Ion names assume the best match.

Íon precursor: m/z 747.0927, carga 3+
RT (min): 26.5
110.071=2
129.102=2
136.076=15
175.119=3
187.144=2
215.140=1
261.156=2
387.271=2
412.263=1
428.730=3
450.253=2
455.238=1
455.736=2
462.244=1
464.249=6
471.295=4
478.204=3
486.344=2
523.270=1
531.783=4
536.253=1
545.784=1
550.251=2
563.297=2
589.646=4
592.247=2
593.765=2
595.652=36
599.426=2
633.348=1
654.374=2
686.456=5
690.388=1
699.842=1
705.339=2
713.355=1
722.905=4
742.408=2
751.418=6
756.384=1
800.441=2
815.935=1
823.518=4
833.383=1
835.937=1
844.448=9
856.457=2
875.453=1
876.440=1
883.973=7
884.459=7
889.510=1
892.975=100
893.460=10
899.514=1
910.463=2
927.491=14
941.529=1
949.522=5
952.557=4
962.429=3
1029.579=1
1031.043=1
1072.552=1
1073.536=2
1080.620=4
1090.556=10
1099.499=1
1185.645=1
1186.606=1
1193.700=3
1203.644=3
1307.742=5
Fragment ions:
- immonium H, 110.071
- y1-H2O, 129.102
- y2, 261.156
- b10++, 450.253
- b5, 462.244
- y4, 471.295
- y20+++, 690.388
- b9, 800.441
- y17++, 889.510
- b10, 899.514
- y8, 941.529
- y18-NH3++, 949.522
- b13, 1185.645
Best hit: VAGPHPAGLVGTQINKIDPINK
Posterior probability: 0.90
Runners-up: none in contention
PTMs: none; Molecular formula: C100H167N29O29; Calculated mass: 2238.2485 Da; Precursor mass error: +3.5 ppm; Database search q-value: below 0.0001; From protein: Na(+)-translocating NADH-quinone reductase subunit A (nqrA, F0RB65); Position in protein: 212-233; Species: Cellulophaga lytica; Neutral mass: 2238.256 Da; Stretches of unproven order: V1-A2, G3-H5, P6-L9, G11-Q13, N15-D18, P19-I20, N21-K22

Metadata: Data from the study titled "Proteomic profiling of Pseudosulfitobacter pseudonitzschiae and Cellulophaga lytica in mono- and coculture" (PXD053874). Organisms in this study: Cellulophaga lytica and Pseudosulfitobacter pseudonitzschiae. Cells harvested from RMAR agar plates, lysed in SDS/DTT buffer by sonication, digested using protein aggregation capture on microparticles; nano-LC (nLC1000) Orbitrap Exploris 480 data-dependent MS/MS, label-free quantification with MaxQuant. The sample: material: cells from agar colonies; medium: RMAR agar (1.2% agar). Digestion of the proteins employed trypsin. Run on Orbitrap Exploris 480, fragmented with HCD.